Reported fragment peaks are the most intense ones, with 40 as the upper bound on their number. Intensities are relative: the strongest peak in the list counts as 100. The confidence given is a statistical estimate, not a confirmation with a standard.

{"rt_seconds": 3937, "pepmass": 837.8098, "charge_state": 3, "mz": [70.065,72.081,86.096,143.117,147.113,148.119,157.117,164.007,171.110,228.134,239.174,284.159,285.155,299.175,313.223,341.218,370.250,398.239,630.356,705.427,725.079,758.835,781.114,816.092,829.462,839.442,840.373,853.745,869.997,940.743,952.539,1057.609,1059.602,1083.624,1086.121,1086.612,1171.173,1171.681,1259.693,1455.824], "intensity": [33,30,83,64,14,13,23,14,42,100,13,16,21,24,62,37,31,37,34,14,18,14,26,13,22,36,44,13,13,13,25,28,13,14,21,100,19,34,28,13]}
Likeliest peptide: AVGLGPLPTLHPVPGFELGIASAGIK
Reliability: good
Elemental formula: C118H191N29O31
Calculated mass: 2510.4261 Da
Mass error: -7.4 ppm
Bond coverage: 9 of 25
From protein: Arginine biosynthesis bifunctional protein ArgJ (argJ, P59612)
Organism: Pseudomonas putida
Neutral mass: 2510.408 Da
Order taken from the database: A1-V2, P6-L7, T9-H11, P12-V13, P14-I25
Fragment annotation: 228.134 is b3 | 86.096 is imm. L/I | 143.117 is a2 | 313.223 is a4 | 171.110 is b2 | 341.218 is b4 | 398.239 is b5 | 630.356 is y13++ | 1171.681 is y24++ iso1 | 70.065 is imm. P | 72.081 is imm. V | 1259.693 is y13 | 1057.609 is y21++ | 781.114 is y24+++ | 952.539 is y19++ | 1086.121 is y22++ | 1171.173 is y24++ | 147.113 is y1 | 705.427 is b8 | 1455.824 is y15

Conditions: Source organism: Pseudomonas putida KT2440. Recorded for this sample: strain: KT2440; material: cell pellet; time: 10 hours. Protease: trypsin. MS/MS acquired on 6550 iFunnel Q-TOF LC/MS.